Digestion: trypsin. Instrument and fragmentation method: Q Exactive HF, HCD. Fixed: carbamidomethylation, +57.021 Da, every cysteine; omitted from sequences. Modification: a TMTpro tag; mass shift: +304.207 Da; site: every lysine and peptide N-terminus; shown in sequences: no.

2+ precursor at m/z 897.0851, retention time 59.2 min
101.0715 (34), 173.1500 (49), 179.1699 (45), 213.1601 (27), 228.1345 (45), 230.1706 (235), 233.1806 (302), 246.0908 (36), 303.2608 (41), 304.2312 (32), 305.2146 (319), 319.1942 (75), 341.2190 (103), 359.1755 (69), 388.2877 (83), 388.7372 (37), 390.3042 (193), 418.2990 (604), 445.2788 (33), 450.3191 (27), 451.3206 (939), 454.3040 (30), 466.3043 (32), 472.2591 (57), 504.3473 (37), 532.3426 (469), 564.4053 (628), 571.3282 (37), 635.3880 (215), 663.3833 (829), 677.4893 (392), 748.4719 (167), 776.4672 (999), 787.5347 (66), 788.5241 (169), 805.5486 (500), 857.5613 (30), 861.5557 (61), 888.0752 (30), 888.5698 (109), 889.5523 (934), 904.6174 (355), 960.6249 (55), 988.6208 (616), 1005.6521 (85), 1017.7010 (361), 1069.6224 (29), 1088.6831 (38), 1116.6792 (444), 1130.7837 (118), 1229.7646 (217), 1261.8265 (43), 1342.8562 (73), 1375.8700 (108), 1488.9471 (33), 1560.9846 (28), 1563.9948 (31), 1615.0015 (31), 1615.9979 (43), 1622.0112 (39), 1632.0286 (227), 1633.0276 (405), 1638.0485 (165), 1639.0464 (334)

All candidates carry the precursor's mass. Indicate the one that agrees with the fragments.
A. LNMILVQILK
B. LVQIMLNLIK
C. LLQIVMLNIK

Answer: A
The counts of b and y ions that match are 18 for A, 10 for B and 6 for C.

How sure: 99%
Fragment matches:
| m/z | ion |
|---|---|
| 776.4672 | b4 |
| 451.3206 | y1 |
| 889.5523 | b5 |
| 663.3833 | b3 |
| 564.4053 | y2 |
| 988.6208 | b6 |
| 418.2990 | b1 |
| 805.5486 | y4 |
| 532.3426 | b2 |
| 1116.6792 | b7 |
| 677.4893 | y3 |
| 1017.7010 | y6 |
| 904.6174 | y5 |
| 305.2146 | tag ion |
| 1229.7646 | b8 |
| 635.3880 | a3 |
| 390.3042 | a1 |
| 788.5241 | y4-NH3 |
| 748.4719 | a4 |
| 1130.7837 | y7 |
| 888.5698 | precursor-NH3^2 |
| 1375.8700 | y9 |
| 341.2190 | LVQ internal |
| 1342.8562 | b9 |
| 359.1755 | NMI internal |
| 787.5347 | y4-H2O |
| 861.5557 | a5 |
| 472.2591 | NMIL internal |
| 960.6249 | a6 |
| 228.1345 | VQ internal |
| 1261.8265 | y8 |
| 1088.6831 | a7 |
| 504.3473 | a2 |
| 246.0908 | NM internal |
| 101.0715 | imm(Q) |
| 888.0752 | precursor-H2O^2 |
| 454.3040 | ILVQ internal |
| 213.1601 | LV internal |